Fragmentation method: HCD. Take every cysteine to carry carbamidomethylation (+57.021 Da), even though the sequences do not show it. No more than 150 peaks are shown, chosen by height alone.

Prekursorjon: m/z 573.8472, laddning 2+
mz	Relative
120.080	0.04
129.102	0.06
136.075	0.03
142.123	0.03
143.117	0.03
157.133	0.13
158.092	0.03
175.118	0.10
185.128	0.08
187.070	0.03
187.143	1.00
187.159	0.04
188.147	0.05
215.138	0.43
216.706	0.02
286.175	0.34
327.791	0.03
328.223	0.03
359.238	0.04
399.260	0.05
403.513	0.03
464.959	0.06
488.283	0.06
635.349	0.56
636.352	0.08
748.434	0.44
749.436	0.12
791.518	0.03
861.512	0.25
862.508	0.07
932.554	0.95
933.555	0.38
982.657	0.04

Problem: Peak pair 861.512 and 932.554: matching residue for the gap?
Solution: Spacing 71.042 -> alanine (A), residue mass 71.037.

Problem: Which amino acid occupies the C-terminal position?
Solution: R (arginine).

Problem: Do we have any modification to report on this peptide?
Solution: Modifications to report: none.

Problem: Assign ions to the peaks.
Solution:
- 175.118: y1
- 359.238: y3
- 488.283: y4
- 635.349: y5
- 748.434: y6
- 861.512: y7
- 932.554: y8
- 215.138: b2
- 286.175: b3
- 399.260: b4
- 158.092: y1-NH3
- 187.143: a2
- 157.133: int IA-CO
- 185.128: int IA
- 120.080: F immonium
- 188.147: a2 iso1
- 636.352: y5 iso1
- 749.436: y6 iso1
- 862.508: y7 iso1
- 933.555: y8 iso1

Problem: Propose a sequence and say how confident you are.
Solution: TIALLFELAR
Est. probability: 0.99